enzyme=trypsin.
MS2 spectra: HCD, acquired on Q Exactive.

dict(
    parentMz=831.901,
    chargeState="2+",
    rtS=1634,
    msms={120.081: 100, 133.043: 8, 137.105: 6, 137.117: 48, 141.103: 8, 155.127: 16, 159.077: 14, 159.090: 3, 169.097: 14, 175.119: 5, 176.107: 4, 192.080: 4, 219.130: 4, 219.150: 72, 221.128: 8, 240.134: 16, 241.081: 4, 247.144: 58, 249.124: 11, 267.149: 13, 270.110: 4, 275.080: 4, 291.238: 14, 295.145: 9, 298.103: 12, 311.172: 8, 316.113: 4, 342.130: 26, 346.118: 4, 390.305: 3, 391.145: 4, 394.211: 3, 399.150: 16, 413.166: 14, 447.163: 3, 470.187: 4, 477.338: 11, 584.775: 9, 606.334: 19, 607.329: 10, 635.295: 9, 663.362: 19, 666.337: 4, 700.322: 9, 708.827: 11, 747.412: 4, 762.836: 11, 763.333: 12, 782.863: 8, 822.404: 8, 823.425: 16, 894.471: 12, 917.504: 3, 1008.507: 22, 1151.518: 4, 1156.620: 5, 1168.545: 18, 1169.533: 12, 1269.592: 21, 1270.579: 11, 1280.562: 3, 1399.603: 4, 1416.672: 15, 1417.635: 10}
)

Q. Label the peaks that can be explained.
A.
ion	m/z
y1	155.13
y2	291.24
y3	390.31
y4	477.34
y7	823.43
y8	894.47
y9	1008.51
y10	1168.55
y10++	584.78
y11	1269.59
y11++	635.30
y12	1416.67
y12++	708.83
b2	247.14
b3	394.21
y1-H2O	137.12
y10-NH3	1151.52
y12-NH3++	700.32
a2	219.15
int FT-CO	221.13
int FT	249.12
int FF-CO	267.15
int C(+57.02)N	275.08
int FF	295.15
int C(+57.02)NA	346.12
int TC(+57.02)NA	447.16
imm F	120.08
imm C(cam)	133.04

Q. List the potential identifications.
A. {"VFFTC(+57.02)NAC(+57.02)GESVK(+8.01)K(+8.01)": "99%"}

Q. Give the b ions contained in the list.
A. b2 and b3.

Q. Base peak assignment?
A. m/z 120.081 is imm F: the immonium ion of phenylalanine.